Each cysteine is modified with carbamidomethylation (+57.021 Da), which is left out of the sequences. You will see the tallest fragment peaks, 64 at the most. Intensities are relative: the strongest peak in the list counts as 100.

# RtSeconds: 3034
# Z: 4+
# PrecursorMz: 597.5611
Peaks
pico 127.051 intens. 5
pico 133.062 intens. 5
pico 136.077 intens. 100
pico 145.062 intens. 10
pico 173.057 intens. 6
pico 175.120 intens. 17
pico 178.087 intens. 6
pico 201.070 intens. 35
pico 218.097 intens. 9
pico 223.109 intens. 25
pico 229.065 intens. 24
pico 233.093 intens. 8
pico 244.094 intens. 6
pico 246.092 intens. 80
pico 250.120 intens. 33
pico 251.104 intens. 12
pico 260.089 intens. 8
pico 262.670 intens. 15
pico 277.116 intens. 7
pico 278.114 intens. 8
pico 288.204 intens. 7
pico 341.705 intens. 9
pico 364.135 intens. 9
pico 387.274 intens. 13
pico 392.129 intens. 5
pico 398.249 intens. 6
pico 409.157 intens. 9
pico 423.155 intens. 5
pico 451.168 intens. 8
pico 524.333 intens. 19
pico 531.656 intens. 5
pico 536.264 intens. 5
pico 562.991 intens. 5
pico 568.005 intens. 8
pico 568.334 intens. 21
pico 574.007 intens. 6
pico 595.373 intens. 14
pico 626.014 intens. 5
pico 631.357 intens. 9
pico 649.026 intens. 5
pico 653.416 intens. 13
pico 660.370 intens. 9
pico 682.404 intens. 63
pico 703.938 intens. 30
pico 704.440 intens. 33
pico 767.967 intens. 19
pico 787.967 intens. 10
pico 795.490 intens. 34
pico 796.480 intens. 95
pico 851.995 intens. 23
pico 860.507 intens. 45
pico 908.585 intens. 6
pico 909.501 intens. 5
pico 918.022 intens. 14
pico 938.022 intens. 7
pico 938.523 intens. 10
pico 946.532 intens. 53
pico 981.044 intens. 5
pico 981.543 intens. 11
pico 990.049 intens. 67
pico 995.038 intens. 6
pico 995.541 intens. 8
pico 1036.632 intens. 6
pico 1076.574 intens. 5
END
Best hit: MNYSGDQGQTIRQLISAHVLR (confidence 99%)
Formula: C101H167N33O32S
Theoretical neutral mass: 2386.2176 Da
Bonds covered: 17 of 20
Identified fragments:
127.051,internal SG-H2O
136.077,imm. Y
145.062,internal SG
173.057,internal GD
175.120,y1
218.097,a2
223.109,internal YS-CO
229.065,b2-NH3
233.093,internal YS-H2O
244.094,internal DQ
246.092,b2
250.120,internal NY-CO
251.104,internal YS
260.089,internal SGD
262.670,y4(2+)
278.114,internal NY
288.204,y2
341.705,y6(2+)
387.274,y3
392.129,b3-NH3
398.249,y7(2+)
409.157,b3
423.155,internal YSGD
524.333,y4
574.007,y15(3+)
595.373,y5
631.357,y17(3+)
653.416,y11(2+)
660.370,y18(3+)
682.404,y6
703.938,y12(2+)
704.440,y12(2+) M+1
767.967,y13(2+)
787.967,y14-NH3(2+)
795.490,y7
796.480,y14(2+)
851.995,y15-NH3(2+)
860.507,y15(2+)
909.501,y16-NH3(2+)
918.022,y16(2+)
938.022,y17-NH3(2+)
938.523,y17-NH3(2+) M+1
946.532,y17(2+)
981.044,y18-H2O(2+)
981.543,y18-NH3(2+)
990.049,y18(2+)
1036.632,y9

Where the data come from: The peptides come from proteins digested with trypsin. Instrument = Orbitrap Exploris 480; fragmentation = HCD.